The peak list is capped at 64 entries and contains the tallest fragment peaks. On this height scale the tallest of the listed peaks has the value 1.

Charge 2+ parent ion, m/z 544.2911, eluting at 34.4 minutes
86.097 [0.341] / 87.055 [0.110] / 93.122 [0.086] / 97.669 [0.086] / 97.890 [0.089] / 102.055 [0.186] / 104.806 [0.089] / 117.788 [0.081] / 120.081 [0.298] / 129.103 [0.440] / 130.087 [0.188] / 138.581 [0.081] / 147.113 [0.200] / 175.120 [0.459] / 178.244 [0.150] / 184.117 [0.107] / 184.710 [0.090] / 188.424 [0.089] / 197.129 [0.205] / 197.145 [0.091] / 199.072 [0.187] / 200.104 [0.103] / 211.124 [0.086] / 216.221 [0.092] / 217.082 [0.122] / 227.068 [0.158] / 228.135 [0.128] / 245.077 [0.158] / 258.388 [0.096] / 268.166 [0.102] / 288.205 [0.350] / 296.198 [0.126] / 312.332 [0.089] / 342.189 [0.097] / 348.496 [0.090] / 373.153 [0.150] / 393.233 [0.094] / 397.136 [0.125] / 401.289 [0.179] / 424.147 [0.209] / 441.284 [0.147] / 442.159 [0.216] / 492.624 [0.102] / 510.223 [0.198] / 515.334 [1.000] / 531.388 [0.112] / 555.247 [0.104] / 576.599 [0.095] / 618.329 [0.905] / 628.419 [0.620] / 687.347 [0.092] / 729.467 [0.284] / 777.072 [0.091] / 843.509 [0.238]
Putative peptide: EDNTLNIIR
Confidence in the match: firm, 99%
Could also be: none
PTMs: none
Mass error: +0.7 ppm
Intensity explained: 45%
Backbone bonds with an ion: 7 of 8
Measured neutral mass: 1086.568 Da
Order taken from the database: E1-D2
Annotated peaks: 86.097 (imm L/I); 87.055 (imm N); 102.055 (a1); 175.120 (y1); 217.082 (a2); 227.068 (b2-H2O); 228.135 (internal LN); 245.077 (b2); 288.205 (y2); 401.289 (y3); 442.159 (b4-H2O); 515.334 (y4); 555.247 (b5-H2O); 628.419 (y5); 729.467 (y6); 843.509 (y7)

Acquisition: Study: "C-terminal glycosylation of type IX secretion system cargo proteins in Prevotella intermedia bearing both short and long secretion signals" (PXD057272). The sample originates from Prevotella intermedia ATCC 25611 = DSM 20706. Sample details: strain: ATCC 25611; medium: brain-heart infusion and tryptic soy broth with hemin, vitamin K and cysteine; time: 24 h growth. The sample was digested using trypsin. Spectrometer: Orbitrap Fusion Lumos.